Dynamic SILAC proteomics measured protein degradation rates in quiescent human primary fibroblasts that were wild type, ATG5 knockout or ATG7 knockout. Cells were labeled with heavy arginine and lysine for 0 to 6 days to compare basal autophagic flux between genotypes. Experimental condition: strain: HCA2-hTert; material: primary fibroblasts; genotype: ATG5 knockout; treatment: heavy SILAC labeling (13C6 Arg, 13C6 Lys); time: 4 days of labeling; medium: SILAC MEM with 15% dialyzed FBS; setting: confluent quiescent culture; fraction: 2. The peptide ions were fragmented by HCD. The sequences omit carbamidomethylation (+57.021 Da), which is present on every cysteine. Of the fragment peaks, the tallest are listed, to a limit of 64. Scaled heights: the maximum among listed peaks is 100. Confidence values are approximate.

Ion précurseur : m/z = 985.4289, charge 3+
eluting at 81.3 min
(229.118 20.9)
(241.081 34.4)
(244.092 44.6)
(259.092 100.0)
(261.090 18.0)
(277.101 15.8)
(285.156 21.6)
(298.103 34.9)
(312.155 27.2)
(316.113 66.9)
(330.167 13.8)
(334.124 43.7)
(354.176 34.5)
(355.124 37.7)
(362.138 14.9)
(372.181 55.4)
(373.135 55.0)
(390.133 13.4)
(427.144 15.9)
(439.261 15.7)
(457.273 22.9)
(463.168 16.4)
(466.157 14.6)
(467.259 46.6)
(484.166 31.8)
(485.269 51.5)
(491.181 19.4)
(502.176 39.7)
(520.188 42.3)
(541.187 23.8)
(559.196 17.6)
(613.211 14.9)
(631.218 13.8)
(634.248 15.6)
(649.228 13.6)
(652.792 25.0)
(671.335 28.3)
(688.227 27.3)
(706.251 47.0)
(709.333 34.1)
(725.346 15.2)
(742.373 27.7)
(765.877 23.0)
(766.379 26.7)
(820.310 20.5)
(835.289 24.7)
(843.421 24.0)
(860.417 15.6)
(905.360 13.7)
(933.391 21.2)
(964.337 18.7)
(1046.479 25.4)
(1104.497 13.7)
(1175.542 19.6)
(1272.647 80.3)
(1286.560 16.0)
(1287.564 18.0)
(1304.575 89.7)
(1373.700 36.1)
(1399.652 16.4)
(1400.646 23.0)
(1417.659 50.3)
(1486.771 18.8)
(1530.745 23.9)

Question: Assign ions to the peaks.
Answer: VE internal at 229.118; GEG internal at 244.092; y2-H2O at 259.092; ME internal at 261.090; y2 at 277.101; b3 at 285.156; VET-H2O internal at 312.155; y3-H2O at 316.113; VET internal at 330.167; y3 at 334.124; b4-H2O at 354.176; ETM internal at 362.138; EGEG internal at 373.135; MEE internal at 390.133; a5 at 457.273; y4 at 463.168; b5-H2O at 467.259; b5 at 485.269; ETME internal at 491.181; y5-H2O at 502.176; y5 at 520.188; y6-H2O at 631.218; y6 at 649.228; b7 at 671.335; y7 at 706.251; b8-NH3 at 725.346; b8 at 742.373; y8 at 835.289; b9 at 843.421; y9 at 964.337; b11 at 1104.497; b12 at 1175.542; b13-H2O at 1286.560; b13-H2O isotope at 1287.564; b13 at 1304.575; b14-H2O at 1399.652; b14-NH3 at 1400.646; b14 at 1417.659; b15 at 1530.745

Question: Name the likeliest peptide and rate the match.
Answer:
- AVNSLGEATCTAELIVETMEEGEGEGEE: confident, 99%

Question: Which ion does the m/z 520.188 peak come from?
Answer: The peak at m/z 520.188 is y5: the last 5 residues (GEGEE), charge 1+.

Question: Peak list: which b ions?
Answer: b3, b5, b7, b8, b9, b11, b12, b13, b14 and b15.

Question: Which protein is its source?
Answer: Myosin light chain kinase, smooth muscle (MYLK, Q15746), residues 1884 to 1911.